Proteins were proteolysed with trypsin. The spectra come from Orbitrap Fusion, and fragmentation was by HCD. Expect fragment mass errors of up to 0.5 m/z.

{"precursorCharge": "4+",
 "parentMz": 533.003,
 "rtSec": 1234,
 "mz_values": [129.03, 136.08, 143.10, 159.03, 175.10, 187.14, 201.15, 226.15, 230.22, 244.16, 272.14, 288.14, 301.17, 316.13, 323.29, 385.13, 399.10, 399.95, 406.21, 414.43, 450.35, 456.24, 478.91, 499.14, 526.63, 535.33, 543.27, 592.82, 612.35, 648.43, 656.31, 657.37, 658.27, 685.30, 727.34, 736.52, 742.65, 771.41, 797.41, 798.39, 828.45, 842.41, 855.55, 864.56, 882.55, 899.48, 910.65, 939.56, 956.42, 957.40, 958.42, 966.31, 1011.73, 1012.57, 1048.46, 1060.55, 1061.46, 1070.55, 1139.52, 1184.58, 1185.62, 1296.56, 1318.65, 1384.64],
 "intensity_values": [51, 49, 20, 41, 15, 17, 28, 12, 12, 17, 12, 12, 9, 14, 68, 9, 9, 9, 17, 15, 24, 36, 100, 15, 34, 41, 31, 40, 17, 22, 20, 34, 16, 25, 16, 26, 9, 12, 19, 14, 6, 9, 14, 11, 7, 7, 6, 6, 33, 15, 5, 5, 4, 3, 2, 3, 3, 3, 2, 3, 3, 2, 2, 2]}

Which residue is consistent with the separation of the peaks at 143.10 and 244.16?
Gap: 101.06 | Match: threonine (T) | Residue mass: 101.05

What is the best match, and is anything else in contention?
{"AATGEEVSAEDLGGADLHCRK": "99%"}

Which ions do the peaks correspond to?
129.03	y1-H2O+
143.10	b2+
226.15	b3-H2O+
244.16	b3+
272.14	y4++
301.17	b4+
406.21	y3+
450.35	y8++
478.91	y9++
535.33	y10++
543.27	y4+
592.82	y11++
648.43	y12-H2O++
656.31	y5+
657.37	y12++
727.34	b8-H2O+ or y14-H2O++
736.52	y14++
771.41	y6+
842.41	y7+
882.55	y8-NH3+
899.48	y8+
939.56	y9-NH3+
956.42	y9+
957.40	y9+ isotope
1060.55	b11+
1184.58	y11+
1296.56	y12-NH3+
1384.64	y13+

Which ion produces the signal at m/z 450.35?
At m/z 450.35 the ion is y8++, which denotes the last 8 residues (GADLHCRK), charge 2+.

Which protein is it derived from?
Methylcrotonoyl-CoA carboxylase beta chain, mitochondrial (mccc2.S, A2VD97), residues 248 to 268 (other genes whose proteins hold it: 2).

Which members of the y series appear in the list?
y3, y4, y5, y6, y7, y8, y9, y10, y11, y12, y13 and y14.

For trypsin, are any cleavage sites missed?
Yes: after R20 (1 in all).